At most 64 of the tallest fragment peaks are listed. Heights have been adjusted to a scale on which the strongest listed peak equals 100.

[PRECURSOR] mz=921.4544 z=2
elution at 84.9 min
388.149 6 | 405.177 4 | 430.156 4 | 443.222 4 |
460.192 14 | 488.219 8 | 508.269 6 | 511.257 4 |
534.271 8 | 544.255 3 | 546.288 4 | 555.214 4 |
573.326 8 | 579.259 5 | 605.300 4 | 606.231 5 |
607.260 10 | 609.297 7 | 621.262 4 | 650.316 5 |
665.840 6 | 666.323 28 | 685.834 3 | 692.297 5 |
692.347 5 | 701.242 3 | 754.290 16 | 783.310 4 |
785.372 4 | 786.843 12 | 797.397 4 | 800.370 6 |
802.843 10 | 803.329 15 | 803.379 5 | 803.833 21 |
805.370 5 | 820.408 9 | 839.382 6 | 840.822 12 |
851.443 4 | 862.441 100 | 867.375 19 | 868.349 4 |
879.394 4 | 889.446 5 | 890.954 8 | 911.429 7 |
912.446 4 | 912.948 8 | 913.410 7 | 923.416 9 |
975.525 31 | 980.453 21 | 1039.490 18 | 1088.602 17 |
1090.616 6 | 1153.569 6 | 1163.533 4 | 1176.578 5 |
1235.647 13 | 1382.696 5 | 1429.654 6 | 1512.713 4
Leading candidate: AMQEFM[+15.9949]ILPVGAESFR (99%)
Mods: oxidation on M6
Error: +4.9 ppm
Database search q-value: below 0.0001
Source protein: Gamma-enolase (ENO2, P09104)
Location: 164-179
Species: Homo sapiens
Order taken from the database: A1-M2, Q3-E4, P9-V10, A12-R16
Fragment matches:
405.177 internal-QEF
460.192 b4
579.259 a5
607.260 b5
609.297 y5
666.323 y6
754.290 b6
803.379 b7-CH4SO
820.408 y14^2
839.382 a7
862.441 y8
867.375 b7
889.446 precursor-CH4SO^2
912.446 precursor-H2O^2
912.948 precursor-NH3^2
975.525 y9
980.453 b8
1088.602 y10
1176.578 b10
1235.647 y11
1382.696 y12

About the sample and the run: Taxonomy: Homo sapiens. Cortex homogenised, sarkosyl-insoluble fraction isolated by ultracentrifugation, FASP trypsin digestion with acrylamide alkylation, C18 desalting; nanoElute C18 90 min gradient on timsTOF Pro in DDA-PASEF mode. Experimental condition: material: cerebral cortex; clinical group: chronic traumatic encephalopathy; extract: sarkosyl-insoluble fraction. Proteins were proteolysed with trypsin. Acquisition was done on timsTOF Pro.